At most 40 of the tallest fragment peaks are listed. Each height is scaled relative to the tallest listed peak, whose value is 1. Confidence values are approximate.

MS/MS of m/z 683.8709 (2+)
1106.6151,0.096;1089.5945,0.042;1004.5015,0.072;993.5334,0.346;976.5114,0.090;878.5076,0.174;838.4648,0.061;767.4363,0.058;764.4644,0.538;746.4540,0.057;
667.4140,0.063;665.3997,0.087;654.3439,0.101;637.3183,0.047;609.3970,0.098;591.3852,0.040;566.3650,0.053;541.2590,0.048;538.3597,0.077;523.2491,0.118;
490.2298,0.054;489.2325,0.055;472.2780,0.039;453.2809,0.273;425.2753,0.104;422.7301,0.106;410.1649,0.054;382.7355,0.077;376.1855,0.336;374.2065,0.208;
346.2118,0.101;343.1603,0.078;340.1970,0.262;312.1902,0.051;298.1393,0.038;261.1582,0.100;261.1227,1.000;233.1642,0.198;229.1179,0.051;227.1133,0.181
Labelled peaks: 227.1133 y(2); 229.1179 internal-LD; 233.1642 internal-FL-CO; 261.1227 b(2); 261.1582 internal-FL; 312.1902 internal-PTI; 340.1970 y(3); 343.1603 internal-LDN; 346.2118 a(3); 374.2065 b(3); 376.1855 internal-FLD; 382.7355 y(7)++; 425.2753 internal-PTII; 453.2809 y(4); 489.2325 b(4); 490.2298 internal-FLDN; 538.3597 internal-PTIIL; 566.3650 y(5); 609.3970 internal-PTIILA; 667.4140 y(6); 746.4540 y(7)-H2O; 764.4644 y(7); 878.5076 y(8); 976.5114 y(9)-NH3; 993.5334 y(9); 1089.5945 y(10)-NH3; 1106.6151 y(10)
Leading candidate: (+42.01)-AFLDNPTIILAH
ID confidence: confident, 99%
PTMs: acetylation on the N-terminus | Chemical formula: C64H99N15O18 | Calculated monoisotopic mass: 1365.7293 Da | Precursor error: -1.5 ppm | Matched intensity: 85% | Source protein: Target of rapamycin complex 2 subunit MAPKAP1 (MAPKAP1, Q9BPZ7) | Protein positions: 2-13 | Protein's organism: Homo sapiens | Residues whose order the peaks leave open: A1-F2, A11-H12

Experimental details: The sample originates from Homo sapiens. Conditions of this sample: strain: BT-474; material: cultured breast cancer cells; extract: full proteome, hydrophilic strong anion exchange fractionation; fraction: 10. Fragmented using HCD.